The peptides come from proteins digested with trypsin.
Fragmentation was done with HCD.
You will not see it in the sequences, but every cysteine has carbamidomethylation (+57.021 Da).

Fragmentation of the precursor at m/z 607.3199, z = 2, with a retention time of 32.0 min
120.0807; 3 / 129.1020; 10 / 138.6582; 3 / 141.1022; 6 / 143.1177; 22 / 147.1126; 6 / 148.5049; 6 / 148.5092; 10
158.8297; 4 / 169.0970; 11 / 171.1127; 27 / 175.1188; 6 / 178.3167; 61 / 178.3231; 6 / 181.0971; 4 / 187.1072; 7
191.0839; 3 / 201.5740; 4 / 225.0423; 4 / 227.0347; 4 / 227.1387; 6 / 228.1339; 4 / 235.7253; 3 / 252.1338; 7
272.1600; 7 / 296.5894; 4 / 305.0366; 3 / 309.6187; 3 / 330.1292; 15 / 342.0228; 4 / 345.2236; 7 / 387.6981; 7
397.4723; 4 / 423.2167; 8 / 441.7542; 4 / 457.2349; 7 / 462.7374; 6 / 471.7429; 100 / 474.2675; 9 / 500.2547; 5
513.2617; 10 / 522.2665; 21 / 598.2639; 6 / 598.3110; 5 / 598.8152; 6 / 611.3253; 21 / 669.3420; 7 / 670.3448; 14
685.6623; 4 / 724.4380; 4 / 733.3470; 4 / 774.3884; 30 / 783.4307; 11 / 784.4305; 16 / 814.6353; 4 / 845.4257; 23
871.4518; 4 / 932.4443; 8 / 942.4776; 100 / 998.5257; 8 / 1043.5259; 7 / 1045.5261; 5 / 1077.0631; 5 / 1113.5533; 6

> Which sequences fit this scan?
GLTPAYHEGLR
P(correct): 99%

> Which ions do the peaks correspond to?
175.1188 y1, 345.2236 y3, 474.2675 y4, 611.3253 y5, 774.3884 y6, 387.6981 y6^2, 845.4257 y7, 423.2167 y7^2, 942.4776 y8, 471.7429 y8^2, 1043.5259 y9, 522.2665 y9^2, 171.1127 b2, 272.1600 b3, 462.7374 y8-18^2, 513.2617 y9-18^2, 143.1177 a2, 598.3110 precursor-18^2, 141.1022 int PA-28, 169.0970 int PA, 598.2639 int PAYHE, 598.8152 precursor-18^2 M+1

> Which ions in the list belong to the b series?
b2 and b3.